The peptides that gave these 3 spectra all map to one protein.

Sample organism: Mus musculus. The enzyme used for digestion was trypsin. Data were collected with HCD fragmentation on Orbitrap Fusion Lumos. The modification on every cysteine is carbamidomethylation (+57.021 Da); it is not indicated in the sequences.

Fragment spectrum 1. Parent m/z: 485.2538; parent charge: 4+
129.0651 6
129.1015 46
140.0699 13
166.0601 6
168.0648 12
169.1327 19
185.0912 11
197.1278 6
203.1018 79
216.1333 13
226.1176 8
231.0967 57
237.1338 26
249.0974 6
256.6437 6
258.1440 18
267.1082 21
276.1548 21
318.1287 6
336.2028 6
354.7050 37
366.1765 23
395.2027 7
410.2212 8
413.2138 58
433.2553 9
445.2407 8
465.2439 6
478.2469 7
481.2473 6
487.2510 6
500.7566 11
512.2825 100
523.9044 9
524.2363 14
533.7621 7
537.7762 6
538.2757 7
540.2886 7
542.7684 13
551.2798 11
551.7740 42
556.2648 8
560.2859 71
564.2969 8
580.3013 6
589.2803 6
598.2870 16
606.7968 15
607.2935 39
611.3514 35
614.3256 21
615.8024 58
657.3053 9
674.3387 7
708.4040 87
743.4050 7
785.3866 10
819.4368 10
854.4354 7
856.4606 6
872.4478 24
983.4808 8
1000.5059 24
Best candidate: TESKKPQSSEQPVVHEK, probability 99%
Assignments:
| m/z | ion |
|---|---|
| 276.1548 | y2 |
| 413.2138 | y3 |
| 512.2825 | y4 |
| 256.6437 | y4^2 |
| 611.3514 | y5 |
| 708.4040 | y6 |
| 354.7050 | y6^2 |
| 231.0967 | b2 |
| 318.1287 | b3 |
| 487.2510 | b9^2 |
| 551.7740 | b10^2 |
| 615.8024 | b11^2 |
| 129.1015 | y1-H2O |
| 258.1440 | y2-H2O |
| 395.2027 | y3-H2O |
| 819.4368 | y7-NH3 |
| 410.2212 | y7-NH3^2 |
| 478.2469 | b9-H2O^2 |
| 542.7684 | b10-H2O^2 |
| 606.7968 | b11-H2O^2 |
| 607.2935 | b11-NH3^2 |
| 203.1018 | a2 |
| 169.1327 | internal PV-CO |
| 197.1278 | internal PV |
| 216.1333 | internal SK |
| 226.1176 | internal PQ |
| 237.1338 | internal VH |
| 249.0974 | internal HE-H2O |
| 267.1082 | internal HE |
| 336.2028 | internal VVH |
| 366.1765 | internal VHE |
| 433.2553 | internal PVVH |
| 465.2439 | internal VVHE |

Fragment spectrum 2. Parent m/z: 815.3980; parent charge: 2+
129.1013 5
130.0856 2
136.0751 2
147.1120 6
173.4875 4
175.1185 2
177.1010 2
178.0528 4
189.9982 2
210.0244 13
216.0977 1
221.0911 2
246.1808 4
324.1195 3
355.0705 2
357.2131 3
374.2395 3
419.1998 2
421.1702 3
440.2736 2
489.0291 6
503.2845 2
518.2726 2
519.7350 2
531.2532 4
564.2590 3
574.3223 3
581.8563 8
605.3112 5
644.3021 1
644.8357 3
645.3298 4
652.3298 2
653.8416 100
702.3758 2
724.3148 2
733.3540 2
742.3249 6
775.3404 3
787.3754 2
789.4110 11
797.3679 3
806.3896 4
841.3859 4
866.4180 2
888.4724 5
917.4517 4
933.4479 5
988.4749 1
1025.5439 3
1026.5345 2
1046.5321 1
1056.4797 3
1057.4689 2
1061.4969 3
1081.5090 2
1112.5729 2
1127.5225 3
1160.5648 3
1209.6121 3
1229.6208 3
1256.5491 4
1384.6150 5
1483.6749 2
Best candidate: [Gln->pyro-Glu]-QPDPPSHVSQAEQVK, probability 99%
Assignments:
| m/z | ion |
|---|---|
| 147.1120 | y1 |
| 246.1808 | y2 |
| 374.2395 | y3 |
| 503.2845 | y4 |
| 574.3223 | y5 |
| 702.3758 | y6 |
| 789.4110 | y7 |
| 888.4724 | y8 |
| 1025.5439 | y9 |
| 1112.5729 | y10 |
| 1209.6121 | y11 |
| 605.3112 | y11^2 |
| 653.8416 | y12^2 |
| 324.1195 | b3 |
| 421.1702 | b4 |
| 742.3249 | b7 |
| 841.3859 | b8 |
| 1056.4797 | b10 |
| 1127.5225 | b11 |
| 564.2590 | b11^2 |
| 1256.5491 | b12 |
| 1384.6150 | b13 |
| 1483.6749 | b14 |
| 129.1013 | y1-H2O |
| 130.0856 | y1-NH3 |
| 357.2131 | y3-NH3 |
| 644.8357 | y12-H2O^2 |
| 645.3298 | y12-NH3^2 |
| 724.3148 | b7-H2O |
| 519.7350 | b10-H2O^2 |
| 806.3896 | p-H2O^2 |
| 216.0977 | internal SQ |
| 518.2726 | internal PPSHV |

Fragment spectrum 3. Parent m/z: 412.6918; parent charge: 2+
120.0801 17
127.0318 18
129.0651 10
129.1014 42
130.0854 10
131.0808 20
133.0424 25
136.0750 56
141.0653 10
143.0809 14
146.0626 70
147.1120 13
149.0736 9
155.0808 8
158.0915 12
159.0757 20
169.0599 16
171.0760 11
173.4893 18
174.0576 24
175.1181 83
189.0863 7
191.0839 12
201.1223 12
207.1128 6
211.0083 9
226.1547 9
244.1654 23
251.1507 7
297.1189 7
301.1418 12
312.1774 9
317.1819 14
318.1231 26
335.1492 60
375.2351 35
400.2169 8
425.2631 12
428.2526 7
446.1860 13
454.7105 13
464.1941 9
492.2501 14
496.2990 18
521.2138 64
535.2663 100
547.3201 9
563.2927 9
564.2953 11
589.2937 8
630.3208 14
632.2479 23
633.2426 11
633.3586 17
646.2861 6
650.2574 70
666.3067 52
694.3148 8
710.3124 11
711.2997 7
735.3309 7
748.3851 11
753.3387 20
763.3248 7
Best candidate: ASMCSIR, probability 98%
Assignments:
| m/z | ion |
|---|---|
| 175.1181 | y1 |
| 375.2351 | y3 |
| 535.2663 | y4 |
| 666.3067 | y5 |
| 753.3387 | y6 |
| 159.0757 | b2 |
| 650.2574 | b6 |
| 158.0915 | y1-NH3 |
| 735.3309 | y6-H2O |
| 141.0653 | b2-H2O |
| 632.2479 | b6-H2O |
| 131.0808 | a2 |
| 133.0424 | Imm-C(cam) |

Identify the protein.
Calpastatin (Cast, P51125).

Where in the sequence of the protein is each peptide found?
TESKKPQSSEQPVVHEK (113-129), QPDPPSHVSQAEQVK (382-396), ASMCSIR (488-494).

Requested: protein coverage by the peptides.
Out of 788 residues, 39; that is 5%.